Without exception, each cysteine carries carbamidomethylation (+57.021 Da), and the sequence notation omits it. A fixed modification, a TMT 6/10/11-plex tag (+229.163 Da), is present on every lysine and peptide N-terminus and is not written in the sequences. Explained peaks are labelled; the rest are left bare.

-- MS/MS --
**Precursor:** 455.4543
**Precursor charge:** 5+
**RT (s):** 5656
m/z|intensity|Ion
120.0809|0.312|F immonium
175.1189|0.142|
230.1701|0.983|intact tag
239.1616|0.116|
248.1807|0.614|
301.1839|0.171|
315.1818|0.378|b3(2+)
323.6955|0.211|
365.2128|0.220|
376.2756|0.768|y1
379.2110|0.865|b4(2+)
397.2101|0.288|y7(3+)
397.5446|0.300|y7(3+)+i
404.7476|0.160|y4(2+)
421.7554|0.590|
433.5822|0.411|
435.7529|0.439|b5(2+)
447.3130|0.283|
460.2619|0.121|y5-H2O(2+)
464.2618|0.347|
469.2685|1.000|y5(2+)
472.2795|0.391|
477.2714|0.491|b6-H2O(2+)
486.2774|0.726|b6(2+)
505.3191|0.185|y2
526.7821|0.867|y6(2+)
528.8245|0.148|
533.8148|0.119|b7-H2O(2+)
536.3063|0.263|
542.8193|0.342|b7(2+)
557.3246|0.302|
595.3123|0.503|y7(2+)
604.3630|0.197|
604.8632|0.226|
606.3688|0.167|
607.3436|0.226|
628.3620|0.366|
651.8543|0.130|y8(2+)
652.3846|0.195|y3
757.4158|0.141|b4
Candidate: RNEQLTLHDERFEK (confidence 0.99)
Mods: only the fixed ones; Chemical formula: C93[13C]8H163N27[15N]2O30; Calculated monoisotopic mass: 2272.2330 Da; Share of listed intensity explained: 63%; Bonds covered: 11 of 13; Precursor neutral mass: 2272.235 Da; Order taken from the database: R1-E3

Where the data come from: The biological source of the sample is Homo sapiens. The sample: material: lung tissue; clinical group: never-smoker lung adenocarcinoma without EGFR or ALK alteration; extract: tryptic peptides, high-pH reversed-phase fraction, global proteome; fraction: 4. The digestion used trypsin. The fragmentation method was HCD, and the measurements were made on Q Exactive.